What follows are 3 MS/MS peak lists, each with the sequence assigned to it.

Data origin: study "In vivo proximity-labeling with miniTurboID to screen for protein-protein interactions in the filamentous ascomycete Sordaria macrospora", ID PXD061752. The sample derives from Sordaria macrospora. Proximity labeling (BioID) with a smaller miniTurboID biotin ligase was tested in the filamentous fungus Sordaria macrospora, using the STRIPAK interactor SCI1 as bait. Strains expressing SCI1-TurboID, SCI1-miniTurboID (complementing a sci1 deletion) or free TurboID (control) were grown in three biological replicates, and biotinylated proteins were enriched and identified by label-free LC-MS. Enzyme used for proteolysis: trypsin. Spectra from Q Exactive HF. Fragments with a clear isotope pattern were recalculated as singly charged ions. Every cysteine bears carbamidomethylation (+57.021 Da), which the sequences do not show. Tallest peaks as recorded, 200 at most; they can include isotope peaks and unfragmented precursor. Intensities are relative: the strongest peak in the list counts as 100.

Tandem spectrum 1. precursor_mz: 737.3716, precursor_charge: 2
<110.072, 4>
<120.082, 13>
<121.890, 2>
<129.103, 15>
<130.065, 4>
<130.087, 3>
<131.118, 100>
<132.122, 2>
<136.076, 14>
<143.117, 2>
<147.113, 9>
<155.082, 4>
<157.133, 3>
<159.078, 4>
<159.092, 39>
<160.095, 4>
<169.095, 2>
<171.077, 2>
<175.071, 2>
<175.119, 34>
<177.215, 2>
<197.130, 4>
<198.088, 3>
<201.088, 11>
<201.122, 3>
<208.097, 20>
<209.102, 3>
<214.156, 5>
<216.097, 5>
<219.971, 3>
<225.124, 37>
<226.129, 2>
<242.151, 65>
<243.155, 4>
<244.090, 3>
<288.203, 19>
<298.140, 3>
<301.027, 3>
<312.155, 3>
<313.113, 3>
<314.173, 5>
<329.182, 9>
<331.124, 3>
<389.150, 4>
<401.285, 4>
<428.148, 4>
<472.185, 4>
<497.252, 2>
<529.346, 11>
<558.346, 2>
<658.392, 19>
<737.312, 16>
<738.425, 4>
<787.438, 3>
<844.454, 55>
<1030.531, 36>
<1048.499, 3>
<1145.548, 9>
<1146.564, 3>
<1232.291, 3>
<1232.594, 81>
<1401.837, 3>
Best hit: LQSDWGEEQILR - secure, 99%
Fragment assignments:
mz,ion
1232.594,y10
242.151,b2
844.454,y7
159.092,immonium W
225.124,b2-17
1030.531,y8
175.119,y1
658.392,y5
288.203,y2
529.346,y4
329.182,b3
216.097,int QS
214.156,a2
401.285,y3
243.155,b2+i
160.095,immonium W+i
312.155,b3-17
331.124,int QSD
787.438,y6
313.113,int QSD-18
198.088,int QS-18
226.129,b2-17+i

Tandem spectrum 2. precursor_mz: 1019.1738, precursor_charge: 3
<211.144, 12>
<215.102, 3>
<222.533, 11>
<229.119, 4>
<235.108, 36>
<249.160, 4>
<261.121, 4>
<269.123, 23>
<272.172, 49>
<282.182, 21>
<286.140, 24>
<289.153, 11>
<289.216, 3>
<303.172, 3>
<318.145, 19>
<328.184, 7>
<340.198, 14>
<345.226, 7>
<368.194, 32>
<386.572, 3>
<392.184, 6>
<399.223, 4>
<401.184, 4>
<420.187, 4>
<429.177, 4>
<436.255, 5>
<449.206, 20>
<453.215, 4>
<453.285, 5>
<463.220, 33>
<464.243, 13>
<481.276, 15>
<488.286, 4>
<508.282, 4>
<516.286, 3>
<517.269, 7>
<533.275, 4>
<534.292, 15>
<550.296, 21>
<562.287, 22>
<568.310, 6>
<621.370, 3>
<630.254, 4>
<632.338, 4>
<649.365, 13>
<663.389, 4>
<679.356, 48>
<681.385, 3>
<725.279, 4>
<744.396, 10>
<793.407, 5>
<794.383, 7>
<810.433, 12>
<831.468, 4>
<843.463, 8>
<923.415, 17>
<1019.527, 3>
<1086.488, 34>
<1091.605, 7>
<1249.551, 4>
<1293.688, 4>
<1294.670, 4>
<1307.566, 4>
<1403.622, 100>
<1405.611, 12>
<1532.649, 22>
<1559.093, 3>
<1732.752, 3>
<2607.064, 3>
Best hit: AYIDVPLAPGNVLSIEPGYYEDGNYGIR - secure, 99%
Fragment assignments:
mz,ion
1403.622,y12
679.356,y6
235.108,b2
1086.488,y9
463.220,b4
368.194,int PGNV
269.123,int PGN
562.287,b5
1532.649,y13
282.182,int PLA
550.296,int PLAPGN
318.145,int PGY
923.415,y8
534.292,a5
481.276,int PGNVL
211.144,int PL
843.463,b8
345.226,y3
794.383,y7
392.184,int YID
568.310,int PGNVLS
436.255,int PLAPG
508.282,y4
453.215,y8-18^2
229.119,int ID
725.279,int PGYYED
1249.551,y10
215.102,int DV

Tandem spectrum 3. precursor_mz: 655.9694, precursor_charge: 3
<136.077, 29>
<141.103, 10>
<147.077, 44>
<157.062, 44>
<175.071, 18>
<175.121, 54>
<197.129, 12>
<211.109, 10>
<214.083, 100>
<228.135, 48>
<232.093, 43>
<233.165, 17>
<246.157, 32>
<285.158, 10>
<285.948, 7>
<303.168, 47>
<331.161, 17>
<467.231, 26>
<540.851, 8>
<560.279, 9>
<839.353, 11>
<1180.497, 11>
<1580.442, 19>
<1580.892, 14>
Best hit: SSGVVQLDGFHQEDYER - probable, 90%
Fragment assignments:
mz,ion
214.083,b3-18
175.121,y1
228.135,int VQ
303.168,a4
157.062,b2-18
147.077,a2
232.093,b3
136.077,immonium Y
175.071,b2
331.161,b4
1180.497,y9
839.353,y6